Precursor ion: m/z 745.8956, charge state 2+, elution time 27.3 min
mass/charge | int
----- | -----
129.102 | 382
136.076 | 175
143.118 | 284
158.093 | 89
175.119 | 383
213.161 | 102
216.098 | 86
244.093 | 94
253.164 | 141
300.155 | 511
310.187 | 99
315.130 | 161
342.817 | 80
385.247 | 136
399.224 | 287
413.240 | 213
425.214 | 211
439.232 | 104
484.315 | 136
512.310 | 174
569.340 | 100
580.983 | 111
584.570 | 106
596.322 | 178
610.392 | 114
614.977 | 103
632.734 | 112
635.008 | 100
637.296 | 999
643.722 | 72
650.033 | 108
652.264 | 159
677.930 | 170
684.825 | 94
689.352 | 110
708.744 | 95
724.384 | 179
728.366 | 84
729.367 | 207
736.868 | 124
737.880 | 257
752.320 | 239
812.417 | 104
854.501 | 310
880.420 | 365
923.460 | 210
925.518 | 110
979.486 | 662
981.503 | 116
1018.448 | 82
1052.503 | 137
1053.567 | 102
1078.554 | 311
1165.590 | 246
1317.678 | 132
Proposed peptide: IGELVVKDPDSYR
Estimated confidence: 99%
Alternative assignments: nothing close
Modifications: none
Calculated mass: 1489.7777 Da
Precursor mass error: -0.7 ppm
Matched intensity: 56%
Cleavages seen: 9 of 12
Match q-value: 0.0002
Measured neutral mass: 1489.777 Da
Matched peaks:
  136.076 imm Y
  143.118 a2+
  158.093 y1-NH3+
  175.119 y1+
  213.161 int. LV
  300.155 b3+
  385.247 a4+
  399.224 int. GELV
  413.240 b4+
  425.214 y3+
  484.315 a5+
  512.310 b5+
  596.322 y10++
  637.296 y5+
  689.352 y12++
  752.320 y6+
  854.501 b8+
  880.420 y7+
  979.486 y8+
  1078.554 y9+

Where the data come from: Proteins were cut into peptides with trypsin. The instrument was LTQ Orbitrap Elite, and the fragmentation method was HCD.